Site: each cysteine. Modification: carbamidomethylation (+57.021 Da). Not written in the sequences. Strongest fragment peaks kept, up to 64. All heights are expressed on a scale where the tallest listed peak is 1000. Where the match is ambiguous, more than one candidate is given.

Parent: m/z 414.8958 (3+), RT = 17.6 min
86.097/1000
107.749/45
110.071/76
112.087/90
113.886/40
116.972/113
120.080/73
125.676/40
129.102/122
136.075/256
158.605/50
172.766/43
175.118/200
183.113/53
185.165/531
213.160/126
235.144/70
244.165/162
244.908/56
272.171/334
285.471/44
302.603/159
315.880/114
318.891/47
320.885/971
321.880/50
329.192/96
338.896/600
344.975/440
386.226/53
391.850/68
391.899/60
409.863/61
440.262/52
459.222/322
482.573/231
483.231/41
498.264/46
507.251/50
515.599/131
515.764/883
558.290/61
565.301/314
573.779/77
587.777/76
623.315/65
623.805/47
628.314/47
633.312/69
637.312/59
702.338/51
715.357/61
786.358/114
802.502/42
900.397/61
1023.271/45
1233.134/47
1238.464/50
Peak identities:
y1	175.118
y3	329.192
y6	702.338
y8²⁺	459.222
y9²⁺	515.764
y10²⁺	565.301
b2	213.160
y7-NH3	786.358
y8-NH3	900.397
y9-NH3²⁺	507.251
a2	185.165
Imm-L/I	86.097
Imm-R-NH3	112.087
Top candidate: IVINTGCRPGR [confident, 99%]
PTMs: only the fixed ones; Theoretical neutral mass: 1241.6663 Da; Precursor error: -0.6 ppm; Bonds covered: 6 of 10; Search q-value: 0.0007; Protein match: FAD/NAD(P)-binding domain-containing protein (ASPBRDRAFT_56657, A0A1L9UDZ1); Location: 154-164; Taxon: Aspergillus brasiliensis

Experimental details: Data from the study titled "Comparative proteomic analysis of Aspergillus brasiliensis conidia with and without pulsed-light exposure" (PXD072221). The sample was sourced from Aspergillus brasiliensis CBS 101740. Digestion of the proteins employed trypsin. Mass spectrometer used: Q Exactive HF.